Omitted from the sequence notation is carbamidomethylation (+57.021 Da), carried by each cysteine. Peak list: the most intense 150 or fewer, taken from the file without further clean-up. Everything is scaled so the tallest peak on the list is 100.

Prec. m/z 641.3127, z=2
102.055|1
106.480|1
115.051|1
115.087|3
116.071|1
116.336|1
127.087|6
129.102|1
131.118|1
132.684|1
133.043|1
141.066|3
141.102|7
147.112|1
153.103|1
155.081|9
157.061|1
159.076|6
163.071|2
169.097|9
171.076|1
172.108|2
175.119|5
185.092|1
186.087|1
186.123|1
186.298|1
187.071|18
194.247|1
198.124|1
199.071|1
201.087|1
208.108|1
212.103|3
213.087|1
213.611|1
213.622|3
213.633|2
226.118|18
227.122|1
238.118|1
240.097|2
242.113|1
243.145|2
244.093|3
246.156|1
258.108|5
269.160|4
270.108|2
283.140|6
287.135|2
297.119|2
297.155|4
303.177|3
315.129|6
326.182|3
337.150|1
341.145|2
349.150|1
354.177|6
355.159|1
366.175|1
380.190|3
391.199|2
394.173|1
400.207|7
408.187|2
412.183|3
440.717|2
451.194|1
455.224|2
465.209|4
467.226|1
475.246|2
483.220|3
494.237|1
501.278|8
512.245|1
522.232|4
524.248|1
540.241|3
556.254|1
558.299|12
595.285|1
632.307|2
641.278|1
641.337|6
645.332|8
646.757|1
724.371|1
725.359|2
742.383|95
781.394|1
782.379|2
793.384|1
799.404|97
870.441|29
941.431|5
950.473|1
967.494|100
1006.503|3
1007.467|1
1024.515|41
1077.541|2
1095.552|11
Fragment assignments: 175.119 = y1; 246.156 = y2; 303.177 = y3; 501.278 = y5; 558.299 = y6; 645.332 = y7; 742.383 = y8; 799.404 = y9; 400.207 = y9++; 870.441 = y10; 967.494 = y11; 1024.515 = y12; 1095.552 = y13; 187.071 = b2; 258.108 = b3; 315.129 = b4; 412.183 = b5; 483.220 = b6; 540.241 = b7; 724.371 = y8-H2O; 725.359 = y8-NH3; 781.394 = y9-H2O; 782.379 = y9-NH3; 391.199 = y9-H2O++; 950.473 = y11-NH3; 475.246 = y11-H2O++; 1006.503 = y12-H2O; 1077.541 = y13-H2O; 240.097 = b3-H2O; 297.119 = b4-H2O; 394.173 = b5-H2O; 465.209 = b6-H2O; 522.232 = b7-H2O; 159.076 = a2; 287.135 = a4; 455.224 = a6; 512.245 = a7; 632.307 = precursor-H2O++; 127.087 = int GP-CO; 141.102 = int PA-CO; 155.081 = int GP; 169.097 = int PA; 185.092 = int PS; 201.087 = int EA; 226.118 = int AGP; 242.113 = int GPS; 283.140 = int GPAG; 297.155 = int AGPA; 355.159 = int EAGP; 467.226 = int PAGPSG; 102.055 = imm E; 227.122 = int AGP iso1
Peptide matches:
* GEAGPAGPSGPTGAR (firm, 99%)
Modified residues: none
Chemical formula: C52H84N18O20
Mass error: -0.1 ppm
Matched intensity: 87%
Backbone bonds with an ion: 12 of 14
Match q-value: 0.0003
From protein: Collagen alpha-1(II) chain (col1a1.L, A0A1L8ESC0)
Precursor neutral mass: 1280.611 Da
Residues the ladder does not order: G1-E2, P11-T12

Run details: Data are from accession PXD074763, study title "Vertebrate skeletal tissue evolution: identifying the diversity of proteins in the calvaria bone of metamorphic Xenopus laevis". Sample: Xenopus laevis. The peptides result from digestion with trypsin. Acquired on Q Exactive HF-X. Note that fragments of known charge are reported as if singly charged.